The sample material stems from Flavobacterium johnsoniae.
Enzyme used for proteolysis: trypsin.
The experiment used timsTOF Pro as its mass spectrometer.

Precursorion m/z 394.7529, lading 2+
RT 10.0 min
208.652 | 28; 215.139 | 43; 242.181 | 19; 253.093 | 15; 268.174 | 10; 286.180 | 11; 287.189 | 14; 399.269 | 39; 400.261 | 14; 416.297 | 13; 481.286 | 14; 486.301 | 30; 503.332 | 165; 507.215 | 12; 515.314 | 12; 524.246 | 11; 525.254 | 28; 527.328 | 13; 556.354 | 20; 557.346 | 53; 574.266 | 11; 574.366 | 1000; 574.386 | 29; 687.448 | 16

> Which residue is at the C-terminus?
Arginine, i.e. R.

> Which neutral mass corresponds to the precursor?
That works out to 787.491 Da: (m/z − 1.00728) × 2.

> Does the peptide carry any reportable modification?
None.

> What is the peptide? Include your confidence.
TIASIKR (confidence 98%)

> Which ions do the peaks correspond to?
y3 416.297
y4 503.332
y5 574.366
y6 687.448
b2 215.139
b3 286.180
b5 486.301
y3-NH3 399.269
y5-H2O 556.354
y5-NH3 557.346

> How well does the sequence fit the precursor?
Calculation gives m/z 394.7531, hence an error of -0.4 ppm.

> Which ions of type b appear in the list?
b2, b3 and b5.

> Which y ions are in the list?
y3, y4, y5 and y6.

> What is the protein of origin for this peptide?
Chaperone protein DnaK (dnaK, A5FGL1), residues 65 to 71.